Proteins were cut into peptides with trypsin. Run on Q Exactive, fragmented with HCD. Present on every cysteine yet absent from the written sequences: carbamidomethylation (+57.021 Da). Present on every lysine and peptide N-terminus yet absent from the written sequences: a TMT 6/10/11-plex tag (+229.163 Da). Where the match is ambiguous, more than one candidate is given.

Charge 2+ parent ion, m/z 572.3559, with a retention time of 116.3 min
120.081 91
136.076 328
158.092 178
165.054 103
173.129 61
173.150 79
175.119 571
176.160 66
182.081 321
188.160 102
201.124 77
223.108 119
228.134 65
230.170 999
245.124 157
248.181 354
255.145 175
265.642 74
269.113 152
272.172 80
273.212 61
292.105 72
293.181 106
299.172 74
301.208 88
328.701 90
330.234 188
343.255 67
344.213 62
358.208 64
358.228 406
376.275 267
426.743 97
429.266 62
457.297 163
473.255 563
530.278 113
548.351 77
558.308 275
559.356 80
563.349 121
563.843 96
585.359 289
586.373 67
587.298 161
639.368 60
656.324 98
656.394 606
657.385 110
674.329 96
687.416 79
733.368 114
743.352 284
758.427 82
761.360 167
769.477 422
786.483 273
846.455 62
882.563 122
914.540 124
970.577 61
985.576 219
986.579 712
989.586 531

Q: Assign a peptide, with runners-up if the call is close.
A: QVQALLSR (firm, 99%)

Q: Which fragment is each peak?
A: 230.170 [tag ion], 656.394 [b4+], 175.119 [y1+], 769.477 [b5+], 358.228 [b1+], 585.359 [b3+], 786.483 [y7+], 330.234 [a1+], 158.092 [y1-NH3+], 457.297 [b2+], 245.124 [y2-NH3+], 882.563 [b6+], 563.349 [prec-H2O++], 563.843 [prec-NH3++], 559.356 [y5+], 687.416 [y6+], 299.172 [VQA internal], 358.208 [y3-NH3+], 344.213 [y6++], 639.368 [b4-NH3+]

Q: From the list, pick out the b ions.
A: b1, b2, b3, b4, b5 and b6.

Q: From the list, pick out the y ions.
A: y1, y5, y6 and y7.

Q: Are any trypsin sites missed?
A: Missed cleavages: none.

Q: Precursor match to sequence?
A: Error -0.2 ppm vs. calculated m/z 572.3560.